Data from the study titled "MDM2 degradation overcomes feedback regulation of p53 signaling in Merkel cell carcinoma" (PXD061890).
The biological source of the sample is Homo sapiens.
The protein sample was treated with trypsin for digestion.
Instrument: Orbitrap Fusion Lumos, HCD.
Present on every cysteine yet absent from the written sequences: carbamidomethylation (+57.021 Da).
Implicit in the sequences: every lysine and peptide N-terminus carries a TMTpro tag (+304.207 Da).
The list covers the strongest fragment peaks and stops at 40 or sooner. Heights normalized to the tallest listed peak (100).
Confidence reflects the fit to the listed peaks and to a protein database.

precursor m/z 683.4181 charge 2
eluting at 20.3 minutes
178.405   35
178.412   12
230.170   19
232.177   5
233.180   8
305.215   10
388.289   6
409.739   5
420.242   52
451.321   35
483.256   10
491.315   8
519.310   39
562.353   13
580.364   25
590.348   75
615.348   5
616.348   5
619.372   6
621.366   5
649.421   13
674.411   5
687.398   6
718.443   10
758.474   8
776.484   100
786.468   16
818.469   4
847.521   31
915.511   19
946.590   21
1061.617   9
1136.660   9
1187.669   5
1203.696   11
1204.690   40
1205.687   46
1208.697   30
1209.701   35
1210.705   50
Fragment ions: 451.321 y1 +K, 580.364 y2 +E, 776.484 y4 +PV, 847.521 y5 +A, 946.590 y6 +V, 420.242 b1 +D, 519.310 b2 +V, 590.348 b3 +A, 687.398 b4 +P, 786.468 b5 +V, 915.511 b6 +E, 758.474 y4-18, 491.315 a2, 562.353 a3, 674.411 p-18^2, 305.215 tag ion
Rank 1: DVAPVEK
Probability correct: 99%
Modified residues: only the fixed ones
Theoretical neutral mass: 1364.8161 Da
Precursor mass error: +4.1 ppm
Backbone bonds with an ion: 6 of 6
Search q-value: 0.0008
Organism: Homo sapiens
Neutral mass: 1364.822 Da
Order not shown by the fragments: none